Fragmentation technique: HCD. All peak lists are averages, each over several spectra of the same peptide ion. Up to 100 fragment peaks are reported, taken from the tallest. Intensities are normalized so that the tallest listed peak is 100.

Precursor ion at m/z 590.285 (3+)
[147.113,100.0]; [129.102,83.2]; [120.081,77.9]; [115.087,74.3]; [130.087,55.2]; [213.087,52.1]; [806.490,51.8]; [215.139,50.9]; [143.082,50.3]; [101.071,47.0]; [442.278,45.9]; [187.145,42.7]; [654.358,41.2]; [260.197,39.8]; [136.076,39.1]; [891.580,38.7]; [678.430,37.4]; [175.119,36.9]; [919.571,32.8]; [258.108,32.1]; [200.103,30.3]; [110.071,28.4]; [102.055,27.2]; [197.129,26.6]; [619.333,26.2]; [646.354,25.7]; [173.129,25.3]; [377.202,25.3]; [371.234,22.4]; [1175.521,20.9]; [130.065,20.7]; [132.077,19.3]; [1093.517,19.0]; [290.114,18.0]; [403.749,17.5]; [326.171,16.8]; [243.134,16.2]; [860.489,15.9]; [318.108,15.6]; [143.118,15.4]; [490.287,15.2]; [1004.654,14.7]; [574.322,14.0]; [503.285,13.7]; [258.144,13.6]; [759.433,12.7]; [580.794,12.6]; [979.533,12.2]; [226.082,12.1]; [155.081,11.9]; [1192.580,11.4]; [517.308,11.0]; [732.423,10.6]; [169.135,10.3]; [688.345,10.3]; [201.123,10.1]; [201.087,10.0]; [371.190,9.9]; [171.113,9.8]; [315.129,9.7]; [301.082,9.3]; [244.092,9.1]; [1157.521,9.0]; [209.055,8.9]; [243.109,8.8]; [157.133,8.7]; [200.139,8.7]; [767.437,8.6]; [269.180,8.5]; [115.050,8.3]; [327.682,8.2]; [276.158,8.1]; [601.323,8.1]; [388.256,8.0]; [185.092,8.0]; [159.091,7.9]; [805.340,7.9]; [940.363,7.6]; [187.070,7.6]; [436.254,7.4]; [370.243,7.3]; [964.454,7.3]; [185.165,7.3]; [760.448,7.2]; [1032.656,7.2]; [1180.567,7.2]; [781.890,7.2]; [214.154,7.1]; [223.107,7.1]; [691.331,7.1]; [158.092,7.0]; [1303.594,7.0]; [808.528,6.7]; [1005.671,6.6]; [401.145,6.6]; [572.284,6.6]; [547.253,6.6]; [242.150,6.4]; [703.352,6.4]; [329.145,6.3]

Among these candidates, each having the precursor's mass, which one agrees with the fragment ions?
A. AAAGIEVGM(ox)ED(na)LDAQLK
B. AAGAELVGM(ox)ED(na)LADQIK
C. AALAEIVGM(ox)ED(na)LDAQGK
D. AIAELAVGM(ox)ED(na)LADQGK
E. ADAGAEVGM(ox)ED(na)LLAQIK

B
Looking at matched b and y ions, we get 6 for A, 8 for B, 2 for C, 1 for D and 6 for E.

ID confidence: firm, 99%
Fragment ions:
147.113 → y1
260.197 → y2
388.256 → y3
503.285 → y4
574.322 → y5
1157.521 → y10
143.082 → b2
200.103 → b3
129.102 → y1-H2O
130.087 → y1-NH3
370.243 → y3-H2O
371.234 → y3-NH3
1093.517 → y10-CH4SO
1192.580 → y11-CH4SO
115.087 → a2
258.108 → internal GAE
315.129 → internal ADQ
329.145 → internal AGAE
371.190 → internal GAEL
101.071 → Imm-Q
102.055 → Imm-E